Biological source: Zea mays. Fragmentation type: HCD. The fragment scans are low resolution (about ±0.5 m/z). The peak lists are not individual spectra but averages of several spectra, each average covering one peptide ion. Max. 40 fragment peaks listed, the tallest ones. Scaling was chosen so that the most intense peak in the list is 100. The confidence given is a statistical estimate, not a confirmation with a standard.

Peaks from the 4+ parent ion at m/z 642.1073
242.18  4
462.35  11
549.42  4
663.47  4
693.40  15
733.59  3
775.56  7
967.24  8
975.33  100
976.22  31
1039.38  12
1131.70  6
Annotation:
| m/z | ion |
|---|---|
| 462.35 | y3+ +WEK |
| 775.56 | y6+ +LSL |
| 1131.70 | y9+ +NEL |
| 975.33 | y17++ |
| 1039.38 | y18++ +K |
| 693.40 | y18+++ |
| 549.42 | b10++ |
Top hit: VLYIKPPANTLSHNELLSLWEK
Chance of being right: 90%
Chemical formula: C120H189N29O33 | Calculated mass: 2564.4003 Da | Bond coverage: 6 of 21